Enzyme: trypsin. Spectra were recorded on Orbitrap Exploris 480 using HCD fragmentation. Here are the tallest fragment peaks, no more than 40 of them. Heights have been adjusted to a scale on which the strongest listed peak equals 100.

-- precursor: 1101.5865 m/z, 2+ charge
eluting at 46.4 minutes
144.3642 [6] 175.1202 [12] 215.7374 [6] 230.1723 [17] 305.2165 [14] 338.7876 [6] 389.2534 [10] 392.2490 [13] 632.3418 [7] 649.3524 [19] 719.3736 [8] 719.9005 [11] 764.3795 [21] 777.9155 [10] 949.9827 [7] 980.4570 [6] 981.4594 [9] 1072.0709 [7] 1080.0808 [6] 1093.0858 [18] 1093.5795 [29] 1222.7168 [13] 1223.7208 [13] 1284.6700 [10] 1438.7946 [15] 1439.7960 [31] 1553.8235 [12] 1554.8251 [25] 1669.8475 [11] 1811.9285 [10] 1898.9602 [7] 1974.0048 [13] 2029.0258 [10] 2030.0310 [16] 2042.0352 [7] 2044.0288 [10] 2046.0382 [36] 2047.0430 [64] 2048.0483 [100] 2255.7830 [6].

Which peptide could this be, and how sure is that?
[TMTpro]-SAADDSEAK[TMTpro]SNELTR
Match confidence: firm

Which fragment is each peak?
- 175.1202: y1
- 389.2534: y3
- 632.3418: y5
- 719.3736: y6
- 1222.7168: y8
- 1438.7946: y10
- 719.9005: y10²⁺
- 1553.8235: y11
- 392.2490: b1
- 649.3524: b4
- 764.3795: b5
- 980.4570: b7
- 305.2165: intact tag
- 1223.7208: y8 13C

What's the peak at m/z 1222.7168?
The m/z 1222.7168 peak is y8, meaning the last 8 residues (AKSNELTR), charge 1+.